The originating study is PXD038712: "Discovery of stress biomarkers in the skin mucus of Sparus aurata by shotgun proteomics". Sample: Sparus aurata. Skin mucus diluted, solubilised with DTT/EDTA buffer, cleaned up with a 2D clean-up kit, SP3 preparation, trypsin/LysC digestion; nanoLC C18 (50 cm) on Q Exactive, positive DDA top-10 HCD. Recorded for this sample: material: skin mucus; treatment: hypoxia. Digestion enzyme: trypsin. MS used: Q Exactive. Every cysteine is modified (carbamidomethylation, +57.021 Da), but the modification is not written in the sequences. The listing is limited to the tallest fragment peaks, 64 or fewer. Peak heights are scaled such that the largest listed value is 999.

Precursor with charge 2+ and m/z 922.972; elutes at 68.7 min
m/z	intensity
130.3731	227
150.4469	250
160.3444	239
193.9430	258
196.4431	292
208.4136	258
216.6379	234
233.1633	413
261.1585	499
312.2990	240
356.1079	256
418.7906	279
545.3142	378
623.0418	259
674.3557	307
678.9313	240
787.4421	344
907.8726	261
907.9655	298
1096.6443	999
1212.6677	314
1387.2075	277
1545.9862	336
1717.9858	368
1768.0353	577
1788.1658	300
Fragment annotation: y9 (1096.6443) | b2 (261.1585) | a2 (233.1633) | y4 (545.3142) | y6 (787.4421) | y5 (674.3557)
Candidates, best first:
1) IFEEDDPVLIENRQK (prob. 90%)
Mods: none | Matched intensity: 34% | Observed mass: 1843.929 Da